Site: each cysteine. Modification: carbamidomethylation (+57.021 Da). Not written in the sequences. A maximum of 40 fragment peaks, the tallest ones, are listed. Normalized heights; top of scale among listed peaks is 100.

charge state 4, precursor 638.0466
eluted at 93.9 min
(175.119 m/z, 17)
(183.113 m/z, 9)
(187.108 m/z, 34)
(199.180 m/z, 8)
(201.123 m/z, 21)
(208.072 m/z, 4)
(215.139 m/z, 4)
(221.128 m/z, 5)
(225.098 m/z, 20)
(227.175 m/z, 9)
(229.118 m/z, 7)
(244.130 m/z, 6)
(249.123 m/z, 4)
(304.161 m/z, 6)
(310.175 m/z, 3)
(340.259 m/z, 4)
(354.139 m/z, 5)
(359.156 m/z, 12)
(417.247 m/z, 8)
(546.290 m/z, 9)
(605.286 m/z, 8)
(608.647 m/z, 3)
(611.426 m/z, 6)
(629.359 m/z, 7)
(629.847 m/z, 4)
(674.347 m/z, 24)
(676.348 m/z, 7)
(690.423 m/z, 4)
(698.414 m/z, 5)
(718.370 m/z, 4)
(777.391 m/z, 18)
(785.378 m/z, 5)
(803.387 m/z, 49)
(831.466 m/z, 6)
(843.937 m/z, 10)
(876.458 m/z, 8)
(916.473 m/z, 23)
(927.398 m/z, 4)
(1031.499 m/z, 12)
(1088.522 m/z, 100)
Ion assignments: y1 = 175.119, y2 = 304.161, y5 = 676.348, y6 = 777.391, y7 = 876.458, b2 = 229.118, b3-18 = 310.175, a2 = 201.123
Best hit: EVVAGSHELGQDYEHVTMLQER with a sodium ion in place of a proton (+21.982 Da) (unlocalised), tentative

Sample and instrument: This sample is of Mus musculus origin. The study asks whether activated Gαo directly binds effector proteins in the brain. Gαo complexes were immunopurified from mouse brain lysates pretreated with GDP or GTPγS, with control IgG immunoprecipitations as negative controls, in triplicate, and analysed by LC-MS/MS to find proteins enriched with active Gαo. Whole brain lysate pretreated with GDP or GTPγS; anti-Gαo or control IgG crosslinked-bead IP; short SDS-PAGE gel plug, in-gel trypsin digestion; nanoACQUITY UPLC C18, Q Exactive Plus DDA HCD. Recorded for this sample: material: whole brain lysate immunoprecipitate; treatment: anti-Gαo IP, GDP; dose: 100 µM nucleotide; extract: gel plug in-gel tryptic digest. The digestion used trypsin. Instrument of acquisition: Q Exactive Plus.